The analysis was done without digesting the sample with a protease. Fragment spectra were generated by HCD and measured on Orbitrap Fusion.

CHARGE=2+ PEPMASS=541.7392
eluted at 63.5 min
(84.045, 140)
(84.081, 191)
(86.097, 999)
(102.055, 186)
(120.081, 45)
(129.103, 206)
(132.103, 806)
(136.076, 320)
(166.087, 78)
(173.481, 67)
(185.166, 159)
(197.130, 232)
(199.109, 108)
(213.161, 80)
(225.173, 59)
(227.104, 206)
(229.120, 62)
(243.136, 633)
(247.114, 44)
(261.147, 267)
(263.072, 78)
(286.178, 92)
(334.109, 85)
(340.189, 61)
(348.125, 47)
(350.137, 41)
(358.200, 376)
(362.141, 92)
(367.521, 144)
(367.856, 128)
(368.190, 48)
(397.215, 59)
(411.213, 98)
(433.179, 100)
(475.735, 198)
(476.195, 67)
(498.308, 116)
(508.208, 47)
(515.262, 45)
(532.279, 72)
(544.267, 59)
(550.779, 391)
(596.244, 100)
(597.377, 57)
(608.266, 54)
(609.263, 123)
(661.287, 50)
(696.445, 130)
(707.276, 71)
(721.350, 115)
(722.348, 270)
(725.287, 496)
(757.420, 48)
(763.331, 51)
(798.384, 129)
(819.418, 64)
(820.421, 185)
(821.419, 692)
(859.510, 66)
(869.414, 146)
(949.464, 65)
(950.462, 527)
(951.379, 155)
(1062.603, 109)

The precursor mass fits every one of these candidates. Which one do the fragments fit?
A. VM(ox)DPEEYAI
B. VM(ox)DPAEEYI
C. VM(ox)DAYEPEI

C = VM(ox)DAYEPEI.

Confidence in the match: confident
Annotated peaks: imm(E-H2O) = 84.045; imm(L/I) = 86.097; imm(E) = 102.055; y1 = 132.103; imm(Y) = 136.076; EP-CO internal = 199.109; EP internal = 227.104; y2-H2O = 243.136; b2 = 247.114; y2 = 261.147; M(ox)D internal = 263.072; M(ox)DA internal = 334.109; y3-H2O = 340.189; DAY internal = 350.137; y3 = 358.200; b3 = 362.141; b4 = 433.179; b5 = 596.244; b6-CH4SO = 661.287; b6-H2O = 707.276; y6 = 721.350; b6 = 725.287; b8 = 951.379